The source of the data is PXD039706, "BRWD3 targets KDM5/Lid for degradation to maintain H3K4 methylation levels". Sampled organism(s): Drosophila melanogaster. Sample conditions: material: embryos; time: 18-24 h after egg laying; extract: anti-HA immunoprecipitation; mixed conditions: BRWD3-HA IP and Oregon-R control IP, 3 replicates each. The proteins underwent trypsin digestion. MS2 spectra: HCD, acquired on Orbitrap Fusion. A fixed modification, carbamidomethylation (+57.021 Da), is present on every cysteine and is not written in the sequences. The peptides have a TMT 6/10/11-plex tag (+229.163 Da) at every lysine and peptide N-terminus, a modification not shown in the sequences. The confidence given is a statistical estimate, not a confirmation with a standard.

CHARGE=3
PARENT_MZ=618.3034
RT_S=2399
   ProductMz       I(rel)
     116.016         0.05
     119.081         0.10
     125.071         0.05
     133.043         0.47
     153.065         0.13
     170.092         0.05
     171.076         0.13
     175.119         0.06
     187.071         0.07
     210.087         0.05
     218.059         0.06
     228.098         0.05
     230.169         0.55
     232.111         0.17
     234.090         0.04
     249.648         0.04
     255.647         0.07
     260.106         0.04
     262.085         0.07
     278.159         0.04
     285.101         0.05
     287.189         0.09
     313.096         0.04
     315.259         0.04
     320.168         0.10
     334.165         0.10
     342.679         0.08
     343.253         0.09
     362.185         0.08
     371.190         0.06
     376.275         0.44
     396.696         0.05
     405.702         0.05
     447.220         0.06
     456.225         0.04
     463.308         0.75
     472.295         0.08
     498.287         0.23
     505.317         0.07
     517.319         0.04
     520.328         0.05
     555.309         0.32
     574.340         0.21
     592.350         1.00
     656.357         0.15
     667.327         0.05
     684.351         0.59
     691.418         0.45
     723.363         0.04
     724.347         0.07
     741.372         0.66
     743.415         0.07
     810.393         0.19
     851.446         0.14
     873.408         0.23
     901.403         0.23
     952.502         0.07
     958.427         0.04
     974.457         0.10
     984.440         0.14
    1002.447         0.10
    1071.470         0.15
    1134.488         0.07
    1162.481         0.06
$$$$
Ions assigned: nothing assigned
First choice: unidentified